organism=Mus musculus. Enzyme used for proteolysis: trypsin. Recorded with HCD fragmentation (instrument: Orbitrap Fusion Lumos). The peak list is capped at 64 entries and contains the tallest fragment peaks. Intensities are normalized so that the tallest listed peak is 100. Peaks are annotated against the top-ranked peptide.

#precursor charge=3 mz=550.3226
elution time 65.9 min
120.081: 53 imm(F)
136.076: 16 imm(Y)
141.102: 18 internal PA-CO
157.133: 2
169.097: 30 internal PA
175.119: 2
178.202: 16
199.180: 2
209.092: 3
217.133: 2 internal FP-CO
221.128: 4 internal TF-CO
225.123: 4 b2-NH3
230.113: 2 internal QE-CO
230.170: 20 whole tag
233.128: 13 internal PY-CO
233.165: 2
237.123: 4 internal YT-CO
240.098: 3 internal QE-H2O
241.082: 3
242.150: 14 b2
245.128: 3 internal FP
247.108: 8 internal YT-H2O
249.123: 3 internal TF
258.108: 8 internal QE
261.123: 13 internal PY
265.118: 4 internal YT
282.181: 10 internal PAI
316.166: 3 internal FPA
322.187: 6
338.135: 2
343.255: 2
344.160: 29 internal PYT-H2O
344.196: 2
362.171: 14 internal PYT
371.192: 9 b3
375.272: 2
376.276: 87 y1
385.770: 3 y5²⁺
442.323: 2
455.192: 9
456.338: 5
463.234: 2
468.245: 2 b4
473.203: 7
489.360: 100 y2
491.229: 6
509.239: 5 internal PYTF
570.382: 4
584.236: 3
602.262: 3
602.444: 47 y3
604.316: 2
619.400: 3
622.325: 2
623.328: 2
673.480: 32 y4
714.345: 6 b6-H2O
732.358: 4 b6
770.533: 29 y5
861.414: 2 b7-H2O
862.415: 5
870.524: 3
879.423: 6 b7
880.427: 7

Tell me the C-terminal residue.
K (lysine).

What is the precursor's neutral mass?
A neutral mass of 1647.946 Da follows from (m/z − 1.00728) × 3.

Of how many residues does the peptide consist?
Residues: 12.

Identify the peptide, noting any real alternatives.
IQEPYTFPAILK(+229.16)
Certainty: almost certain, 99%
Not ruled out: n/a